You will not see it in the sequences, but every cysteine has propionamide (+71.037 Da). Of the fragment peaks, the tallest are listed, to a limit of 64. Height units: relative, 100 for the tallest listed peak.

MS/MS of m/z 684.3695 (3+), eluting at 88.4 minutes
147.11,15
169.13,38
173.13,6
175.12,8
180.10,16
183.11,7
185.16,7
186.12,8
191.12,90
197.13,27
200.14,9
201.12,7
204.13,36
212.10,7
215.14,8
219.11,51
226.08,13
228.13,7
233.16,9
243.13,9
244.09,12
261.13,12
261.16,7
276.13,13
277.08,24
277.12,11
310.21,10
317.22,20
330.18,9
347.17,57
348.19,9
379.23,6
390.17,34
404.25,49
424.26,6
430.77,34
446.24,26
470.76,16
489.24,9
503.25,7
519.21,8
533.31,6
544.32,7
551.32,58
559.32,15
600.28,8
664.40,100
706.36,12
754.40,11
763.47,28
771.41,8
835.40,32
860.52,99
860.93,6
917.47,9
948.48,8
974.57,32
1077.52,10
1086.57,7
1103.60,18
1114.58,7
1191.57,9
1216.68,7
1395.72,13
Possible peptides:
* AFQVLM[Oxidation]ELENPVLFSLGK: 0.99
Modifications: oxidation on M6 | Calculated mass: 2050.0809 Da | Intensity explained: 89% | Protein: Phospholysine phosphohistidine inorganic pyrophosphate phosphatase (LHPP, Q0VD18) | Protein positions: 138-155 | Protein's organism: Bos taurus
What each peak is:
147.11,15 (y1)
169.13,38 (PV-CO internal)
173.13,6 (SL-CO internal)
175.12,8 (unassigned)
180.10,16 (unassigned)
183.11,7 (SL-H2O internal)
185.16,7 (unassigned)
186.12,8 (y2-H2O)
191.12,90 (a2)
197.13,27 (PV internal)
200.14,9 (QV-CO internal)
201.12,7 (SL internal)
204.13,36 (y2)
212.10,7 (NP internal)
215.14,8 (EL-CO internal)
219.11,51 (b2)
226.08,13 (EN-H2O internal)
228.13,7 (QV internal)
233.16,9 (LF-CO internal)
243.13,9 (EL internal)
244.09,12 (EN internal)
261.13,12 (LM[Oxidation] internal)
261.16,7 (LF internal)
276.13,13 (FQ internal)
277.08,24 (M[Oxidation]E internal)
277.12,11 (unassigned)
310.21,10 (PVL internal)
317.22,20 (y3)
330.18,9 (unassigned)
347.17,57 (b3)
348.19,9 (unassigned)
379.23,6 (unassigned)
390.17,34 (LM[Oxidation]E internal)
404.25,49 (y4)
424.26,6 (NPVL internal)
430.77,34 (y8 2+)
446.24,26 (b4)
470.76,16 (unassigned)
489.24,9 (VLM[Oxidation]E internal)
503.25,7 (LM[Oxidation]EL internal)
519.21,8 (M[Oxidation]ELE internal)
533.31,6 (y5-H2O)
544.32,7 (PVLFS internal)
551.32,58 (y5)
559.32,15 (b5)
600.28,8 (unassigned)
664.40,100 (y6)
706.36,12 (b6)
754.40,11 (unassigned)
763.47,28 (y7)
771.41,8 (unassigned)
835.40,32 (b7)
860.52,99 (y8)
860.93,6 (unassigned)
917.47,9 (unassigned)
948.48,8 (b8)
974.57,32 (y9)
1077.52,10 (b9)
1086.57,7 (y10-NH3)
1103.60,18 (y10)
1114.58,7 (unassigned)
1191.57,9 (b10)
1216.68,7 (y11)
1395.72,13 (unassigned)

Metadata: Species of origin: Bos taurus. Recorded for this sample: strain: German Holstein; material: kidney cortex and medulla; medium: total mixed ration, 15% crude protein. The digest was prepared with trypsin. Data acquired on Q Exactive HF.